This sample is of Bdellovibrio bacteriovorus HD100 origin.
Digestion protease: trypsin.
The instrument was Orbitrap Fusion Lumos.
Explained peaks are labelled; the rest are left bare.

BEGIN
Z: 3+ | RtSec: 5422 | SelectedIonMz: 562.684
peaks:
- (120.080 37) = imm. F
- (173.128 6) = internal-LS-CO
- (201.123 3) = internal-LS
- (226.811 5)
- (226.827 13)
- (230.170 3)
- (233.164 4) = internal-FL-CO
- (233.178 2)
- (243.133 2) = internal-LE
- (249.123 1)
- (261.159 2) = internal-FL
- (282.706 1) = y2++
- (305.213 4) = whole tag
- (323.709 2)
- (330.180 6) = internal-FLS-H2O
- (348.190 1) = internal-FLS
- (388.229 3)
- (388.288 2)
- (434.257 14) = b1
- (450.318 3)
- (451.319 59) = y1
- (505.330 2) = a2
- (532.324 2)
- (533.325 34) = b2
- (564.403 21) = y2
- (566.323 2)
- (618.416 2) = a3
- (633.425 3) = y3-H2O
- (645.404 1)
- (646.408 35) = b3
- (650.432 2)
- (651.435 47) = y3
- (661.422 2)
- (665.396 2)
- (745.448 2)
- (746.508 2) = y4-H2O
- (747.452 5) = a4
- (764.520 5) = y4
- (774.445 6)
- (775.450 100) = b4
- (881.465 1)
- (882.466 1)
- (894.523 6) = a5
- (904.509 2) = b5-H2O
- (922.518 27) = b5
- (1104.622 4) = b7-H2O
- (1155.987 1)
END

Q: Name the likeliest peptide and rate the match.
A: [TMTpro]-EVLEFLSLK[TMTpro]
ID confidence: good, 90%
Lower-ranked matches: [TMTpro]-EVIEFLSLK[TMTpro] - speculative, 5%

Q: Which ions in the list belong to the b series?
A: b1, b2, b3, b4 and b5.

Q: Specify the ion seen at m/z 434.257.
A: The ion b1 gives the peak at m/z 434.257; it corresponds to the first residue (E), charge 1+.

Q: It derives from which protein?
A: DNA polymerase III subunit delta' (holB, Q6MP27), residues 95 to 103.